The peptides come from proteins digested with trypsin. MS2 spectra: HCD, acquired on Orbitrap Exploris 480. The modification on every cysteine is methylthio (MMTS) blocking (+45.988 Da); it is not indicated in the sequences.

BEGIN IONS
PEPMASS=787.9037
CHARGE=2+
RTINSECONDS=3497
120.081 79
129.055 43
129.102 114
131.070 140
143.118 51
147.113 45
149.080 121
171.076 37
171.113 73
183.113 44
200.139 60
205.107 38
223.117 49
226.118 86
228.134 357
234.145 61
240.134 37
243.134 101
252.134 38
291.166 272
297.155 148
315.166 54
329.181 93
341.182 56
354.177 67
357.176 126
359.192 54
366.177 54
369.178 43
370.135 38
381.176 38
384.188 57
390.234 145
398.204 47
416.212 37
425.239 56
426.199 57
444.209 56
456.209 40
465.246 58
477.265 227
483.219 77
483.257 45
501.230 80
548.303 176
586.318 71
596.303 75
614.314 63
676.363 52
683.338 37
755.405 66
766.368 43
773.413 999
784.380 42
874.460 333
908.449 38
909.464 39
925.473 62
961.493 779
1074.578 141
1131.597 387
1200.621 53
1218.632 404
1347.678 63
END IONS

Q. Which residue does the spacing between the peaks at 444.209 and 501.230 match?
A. The gap is 57.021, which matches glycine (G), residue mass 57.021.

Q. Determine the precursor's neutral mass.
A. The m/z less the proton mass (1.00728), all multiplied by 2, is 1573.793 Da.

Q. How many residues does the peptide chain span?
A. It has 17 residues.

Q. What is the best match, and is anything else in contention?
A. GGLESGLSTPQASVGSK - 99%

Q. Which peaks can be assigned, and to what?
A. y1-H2O = 129.102, internal-GL-CO = 143.118, y1 = 147.113, internal-GL = 171.113, a3 = 200.139, internal-PQ = 226.118, b3 = 228.134, y2 = 234.145, internal-LE = 243.134, y3 = 291.166, internal-PQA = 297.155, internal-ASVG = 315.166, a4 = 329.181, b4 = 357.176, internal-GLST = 359.192, internal-PQAS = 384.188, y4 = 390.234, internal-TPQA = 398.204, a5 = 416.212, b5-H2O = 426.199, b5 = 444.209, y5 = 477.265, b6-H2O = 483.219, internal-PQASV = 483.257, b6 = 501.230, y6 = 548.303, a7 = 586.318, b7-H2O = 596.303, b7 = 614.314, y7 = 676.363, b8-H2O = 683.338, y8-H2O = 755.405, y8 = 773.413, b9-H2O = 784.380, y9 = 874.460, y10 = 961.493, y11 = 1074.578, y12 = 1131.597, y13-H2O = 1200.621, y13 = 1218.632, y14 = 1347.678

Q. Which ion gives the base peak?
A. m/z 773.413 = y8; the last 8 residues (PQASVGSK), charge 1+.

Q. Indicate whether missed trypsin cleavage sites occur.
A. Count: 0.

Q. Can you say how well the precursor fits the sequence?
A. theoretical_mz=787.9047; error=-1.2 ppm.

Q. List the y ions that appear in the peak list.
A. y1, y2, y3, y4, y5, y6, y7, y8, y9, y10, y11, y12, y13 and y14.